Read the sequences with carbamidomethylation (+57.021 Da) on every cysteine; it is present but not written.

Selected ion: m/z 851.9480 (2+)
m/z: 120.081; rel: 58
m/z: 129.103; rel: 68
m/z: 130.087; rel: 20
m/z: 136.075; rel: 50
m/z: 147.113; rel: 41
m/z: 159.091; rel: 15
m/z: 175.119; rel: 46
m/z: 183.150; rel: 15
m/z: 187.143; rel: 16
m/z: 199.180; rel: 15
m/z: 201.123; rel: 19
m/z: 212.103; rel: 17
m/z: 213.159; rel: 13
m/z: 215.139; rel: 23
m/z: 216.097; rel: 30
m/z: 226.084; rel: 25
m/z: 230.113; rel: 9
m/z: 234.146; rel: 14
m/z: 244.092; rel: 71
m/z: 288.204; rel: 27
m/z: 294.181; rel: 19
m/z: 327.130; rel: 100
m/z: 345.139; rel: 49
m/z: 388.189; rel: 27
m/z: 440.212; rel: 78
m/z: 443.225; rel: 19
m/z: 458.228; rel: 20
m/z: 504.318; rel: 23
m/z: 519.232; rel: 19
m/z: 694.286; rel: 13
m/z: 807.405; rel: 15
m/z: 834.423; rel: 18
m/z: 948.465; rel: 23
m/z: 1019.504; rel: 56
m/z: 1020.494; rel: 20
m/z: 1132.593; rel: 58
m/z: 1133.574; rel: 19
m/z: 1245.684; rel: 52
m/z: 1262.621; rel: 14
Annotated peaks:
y1	147.113
y7	834.423
y8	948.465
y9	1019.504
y10	1132.593
y11	1245.684
b2	244.092
b3	345.139
b4	458.228
y1-H2O	129.103
y1-NH3	130.087
b2-H2O	226.084
b3-H2O	327.130
b4-H2O	440.212
a2	216.097
internal TI-CO	187.143
internal TI	215.139
Likeliest peptide: NETIILANTENTELK
How sure: 99%
Also possible: none
Modifications: none; Molecular formula: C72H123N19O28; Calculated monoisotopic mass: 1701.8785 Da; Error: +1.7 ppm; Backbone bonds with an ion: 8 of 14; Species: Rattus norvegicus; Precursor neutral mass: 1701.881 Da

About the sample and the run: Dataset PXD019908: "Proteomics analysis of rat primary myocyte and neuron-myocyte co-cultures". The sample under study is from Rattus norvegicus. The study asks how sympathetic neurons affect cardiomyocyte network dynamics and conduction, using neonatal rat cardiomyocyte monocultures and sympathetic stellate neuron–cardiomyocyte co-cultures. Label-free proteomics compared co-cultures with myocyte monocultures. Only the co-culture runs are in this set. Sample conditions: material: neonatal cardiomyocyte and sympathetic neuron co-culture cells; treatment: co-culture with sympathetic stellate neurons. Protein digestion was performed with trypsin. Recorded on Q Exactive.